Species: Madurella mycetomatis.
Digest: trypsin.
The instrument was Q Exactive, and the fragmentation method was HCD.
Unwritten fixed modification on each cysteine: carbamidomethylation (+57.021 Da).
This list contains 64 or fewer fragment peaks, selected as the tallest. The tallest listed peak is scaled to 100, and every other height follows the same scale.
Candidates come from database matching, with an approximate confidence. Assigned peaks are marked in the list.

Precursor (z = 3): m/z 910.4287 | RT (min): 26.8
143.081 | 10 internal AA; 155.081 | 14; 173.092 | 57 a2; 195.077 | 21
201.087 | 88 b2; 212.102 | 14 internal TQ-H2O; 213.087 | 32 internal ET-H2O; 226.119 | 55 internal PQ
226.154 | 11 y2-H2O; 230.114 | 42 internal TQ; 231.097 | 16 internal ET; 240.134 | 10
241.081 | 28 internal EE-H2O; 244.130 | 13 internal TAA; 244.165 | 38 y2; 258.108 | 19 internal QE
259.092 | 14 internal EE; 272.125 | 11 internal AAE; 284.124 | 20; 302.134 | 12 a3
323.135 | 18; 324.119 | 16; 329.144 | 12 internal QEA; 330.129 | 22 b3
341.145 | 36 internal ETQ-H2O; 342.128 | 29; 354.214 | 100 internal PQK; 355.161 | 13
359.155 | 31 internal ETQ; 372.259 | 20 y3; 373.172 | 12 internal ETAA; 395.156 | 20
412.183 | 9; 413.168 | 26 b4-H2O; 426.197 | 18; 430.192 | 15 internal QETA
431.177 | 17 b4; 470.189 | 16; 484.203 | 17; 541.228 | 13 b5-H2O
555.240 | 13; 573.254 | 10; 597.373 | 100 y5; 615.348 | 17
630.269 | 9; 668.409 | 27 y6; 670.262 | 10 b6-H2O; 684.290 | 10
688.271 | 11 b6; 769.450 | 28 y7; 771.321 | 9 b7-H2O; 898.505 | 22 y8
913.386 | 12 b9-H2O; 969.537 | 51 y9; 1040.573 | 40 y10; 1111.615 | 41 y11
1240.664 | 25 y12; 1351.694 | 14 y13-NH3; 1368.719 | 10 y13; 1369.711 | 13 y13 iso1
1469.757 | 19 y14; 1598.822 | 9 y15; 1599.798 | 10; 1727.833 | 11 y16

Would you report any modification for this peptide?
The answer is no.

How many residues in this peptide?
26 residues in total.

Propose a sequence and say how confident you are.
- AEETQETAAAEETQEAAAETAPQKPK (99%)

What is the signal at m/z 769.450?
Identity of m/z 769.450: y7 - the last 7 residues (TAPQKPK), charge 1+.

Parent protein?
Uncharacterized protein (MMYC01_205501, A0A175W3P7), residues 20 to 45.

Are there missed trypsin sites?
Count: 0.